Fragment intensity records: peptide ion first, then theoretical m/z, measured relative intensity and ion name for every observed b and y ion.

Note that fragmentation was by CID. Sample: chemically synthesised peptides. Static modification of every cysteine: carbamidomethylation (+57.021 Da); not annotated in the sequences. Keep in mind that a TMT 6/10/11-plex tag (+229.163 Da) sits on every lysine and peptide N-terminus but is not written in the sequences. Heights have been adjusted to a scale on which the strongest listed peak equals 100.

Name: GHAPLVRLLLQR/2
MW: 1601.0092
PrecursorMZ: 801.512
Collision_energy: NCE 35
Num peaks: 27
287.192 15 b1
416.262 12 y3
424.251 46 b2
480.801 8 b7^2
495.288 81 b3
505.845 4 y8^2
529.346 35 y4
537.343 4 b8^2
554.372 8 y9^2
589.890 23 y10^2
593.885 15 b9^2
642.430 31 y5
650.427 31 b10^2
658.420 31 y11^2
705.424 27 b5
714.456 77 b11^2
804.493 4 b6
897.599 8 y7
960.594 12 b7
1010.683 4 y8
1073.678 12 b8
1107.736 31 y9
1178.773 12 y10
1186.762 12 b9
1299.846 31 b10
1315.832 4 y11
1427.905 100 b11

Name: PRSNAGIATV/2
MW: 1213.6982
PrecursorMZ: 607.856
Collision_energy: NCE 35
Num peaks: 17
219.134 13 y2
290.171 4 y3
378.222 9 b5^2
406.732 17 b6^2
463.274 70 b7^2
483.324 2 b2
498.793 83 b8^2
531.314 6 y6
549.317 100 b9^2
570.356 11 b3
684.399 4 b4
755.436 4 b5
812.458 9 b6
888.490 2 y9
925.542 26 b7
996.579 31 b8
1097.626 4 b9

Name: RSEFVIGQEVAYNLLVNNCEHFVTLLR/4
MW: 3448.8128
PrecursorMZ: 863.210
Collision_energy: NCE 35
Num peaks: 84
288.203 4 y2
301.205 4 y5^2
301.677 6 b3^2
338.863 2 y8^3
375.211 2 b4^2
386.271 2 b1
401.287 2 y3
424.745 6 b5^2
443.269 6 y7^2
468.235 11 y11^3
473.303 11 b2
481.287 17 b6^2
501.258 4 y12^3
502.335 13 y4
507.790 4 y8^2
509.798 6 b7^2
538.952 8 y13^3
573.827 19 b8^2
576.647 4 y14^3
587.805 9 y9^2
601.403 17 y5
602.346 13 b3
614.661 11 y15^3
638.348 96 b9^2
644.827 9 y10^2
669.016 8 y16^3
687.883 94 b10^2
692.695 6 y17^3
701.848 26 y11^2
723.401 100 b11^2
725.717 11 y18^3
748.472 36 y6
749.414 26 b4
751.383 42 y12^2
768.732 28 y19^3
804.933 32 b12^2
807.925 28 y13^2
811.418 15 y20^3
830.425 57 y21^3
848.483 100 b5
885.531 13 y7
901.143 23 y23^3
901.457 26 b21^3
918.496 60 b14^2
921.488 30 y15^2
950.165 15 y24^3
950.480 26 b22^3
961.567 26 b6
975.038 45 b15^2
983.502 26 b23^3
993.180 15 y25^3
1003.020 40 y16^2
1014.573 19 y8
1017.185 23 b24^3
1018.588 28 b7
1022.190 15 y26^3
1024.573 43 b16^2
1038.538 55 y17^2
1054.880 9 b25^3
1081.594 19 b17^2
1088.073 23 y18^2
1092.574 25 b26^3
1138.615 8 b18^2
1146.647 8 b8
1152.594 13 y19^2
1174.604 9 y9
1216.623 38 y20^2
1218.631 19 b19^2
1245.134 9 y21^2
1275.689 9 b9
1283.152 4 b20^2
1288.647 4 y10
1301.676 6 y22^2
1351.210 9 y23^2
1351.682 9 b21^2
1374.758 4 b10
1402.690 17 y11
1424.744 4 y24^2
1445.795 4 b11
1489.266 4 y25^2
1501.758 6 y12
1525.274 2 b24^2
1581.816 2 b25^2
1614.842 2 y13

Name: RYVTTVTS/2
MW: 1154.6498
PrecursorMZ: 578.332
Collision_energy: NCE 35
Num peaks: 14
207.098 9 y2
375.229 6 b4^2
386.271 5 b1
407.214 1 y4
425.753 33 b5^2
475.287 89 b6^2
508.261 3 y5
525.811 100 b7^2
549.335 2 b2
648.403 6 b3
749.451 3 b4
850.498 13 b5
949.567 31 b6
1050.615 2 b7

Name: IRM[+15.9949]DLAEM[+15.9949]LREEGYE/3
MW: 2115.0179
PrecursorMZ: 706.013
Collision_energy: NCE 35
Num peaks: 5
381.212 100 b4^2
537.794 33 b7^2
895.416 33 y7
984.990 33 b14^2
1355.615 33 y11

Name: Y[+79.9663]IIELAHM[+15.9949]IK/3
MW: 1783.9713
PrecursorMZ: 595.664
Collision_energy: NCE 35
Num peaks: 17
376.276 16 y1
387.231 8 y4^2
422.749 4 y5^2
473.200 3 b1
479.291 7 y6^2
489.360 16 y2
543.813 5 y7^2
575.299 100 b7^2
586.284 34 b2
636.395 6 y3
648.817 7 b8^2
699.368 2 b3
705.359 5 b9^2
773.454 1 y4
828.411 10 b4
941.495 4 b5
1012.532 10 b6

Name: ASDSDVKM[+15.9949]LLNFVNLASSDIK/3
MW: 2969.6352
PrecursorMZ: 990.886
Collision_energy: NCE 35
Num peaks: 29
376.276 25 y1
489.360 75 y2
503.266 42 b3
581.329 8 b7^2
604.387 17 y3
654.847 8 b8^2
691.419 25 y4
705.325 50 b5
711.389 17 b9^2
767.931 33 b10^2
778.451 67 y5
824.953 33 b11^2
849.488 67 y6
898.487 42 b12^2
948.021 83 b13^2
962.572 33 y7
1005.043 58 b14^2
1061.585 75 b15^2
1076.615 67 y8
1097.103 75 b16^2
1133.666 42 y16^2
1140.619 25 b17^2
1175.683 42 y9
1234.695 67 y18^2
1241.649 100 b19^2
1298.191 25 b20^2
1322.752 17 y10
1436.795 33 y11
1549.879 8 y12

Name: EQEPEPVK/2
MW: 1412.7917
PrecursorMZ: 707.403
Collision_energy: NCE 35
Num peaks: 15
359.213 22 b1
376.276 41 y1
399.750 1 y5^2
475.344 4 y2
487.271 28 b2
572.397 93 y3
616.314 92 b3
701.440 2 y4
713.367 2 b4
798.492 100 y5
842.409 55 b5
927.535 7 y6
939.462 3 b6
1038.531 32 b7
1055.593 12 y7

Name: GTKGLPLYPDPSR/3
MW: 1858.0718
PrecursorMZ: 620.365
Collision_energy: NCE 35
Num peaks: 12
359.204 37 y3
458.305 10 b5^2
506.831 1 b6^2
529.287 1 y9^2
563.373 5 b7^2
571.283 2 y5
644.905 16 b8^2
736.427 1 y11^2
750.945 100 b10^2
842.987 3 b12^2
915.603 2 b5
944.484 3 y8